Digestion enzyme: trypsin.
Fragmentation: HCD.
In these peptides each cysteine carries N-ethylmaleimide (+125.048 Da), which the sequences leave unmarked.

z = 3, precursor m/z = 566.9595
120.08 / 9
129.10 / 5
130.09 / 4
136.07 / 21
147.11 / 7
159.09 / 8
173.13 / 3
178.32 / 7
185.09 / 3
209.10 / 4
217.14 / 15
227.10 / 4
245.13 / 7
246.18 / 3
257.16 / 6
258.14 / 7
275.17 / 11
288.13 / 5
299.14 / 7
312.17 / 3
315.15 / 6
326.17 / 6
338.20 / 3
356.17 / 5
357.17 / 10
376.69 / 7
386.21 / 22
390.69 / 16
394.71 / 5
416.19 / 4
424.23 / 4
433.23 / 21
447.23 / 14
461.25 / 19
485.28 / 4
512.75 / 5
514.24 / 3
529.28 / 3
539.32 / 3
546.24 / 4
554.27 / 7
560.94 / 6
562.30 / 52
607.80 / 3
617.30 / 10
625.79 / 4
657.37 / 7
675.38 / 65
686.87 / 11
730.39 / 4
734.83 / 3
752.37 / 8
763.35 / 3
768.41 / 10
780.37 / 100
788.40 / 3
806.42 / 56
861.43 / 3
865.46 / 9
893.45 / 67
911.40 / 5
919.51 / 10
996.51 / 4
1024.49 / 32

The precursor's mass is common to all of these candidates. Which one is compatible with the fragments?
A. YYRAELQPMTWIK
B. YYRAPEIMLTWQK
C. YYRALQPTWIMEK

The answer is B. Matched b and y ions stand at 4 for A, 18 for B and 4 for C.

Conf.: 99%
Ion assignments: 147.11 [y_1], 275.17 [y_2], 461.25 [y_3], 562.30 [y_4], 675.38 [y_5], 338.20 [y_5++], 806.42 [y_6], 919.51 [y_7], 686.87 [y_11++], 768.41 [y_12++], 554.27 [b_4], 326.17 [b_5++], 780.37 [b_6], 390.69 [b_6++], 893.45 [b_7], 447.23 [b_7++], 1024.49 [b_8], 512.75 [b_8++], 129.10 [y_1-H2O], 130.09 [y_1-NH3], 257.16 [y_2-H2O], 258.14 [y_2-NH3], 657.37 [y_5-H2O], 788.40 [y_6-H2O], 394.71 [y_6-H2O++], 299.14 [a_2], 752.37 [a_6], 217.14 [internal IM-CO], 227.10 [internal PE], 245.13 [internal IM], 288.13 [internal TW], 315.15 [internal WQ], 416.19 [internal TWQ], 529.28 [internal LTWQ], 136.07 [Y immonium], 159.09 [W immonium]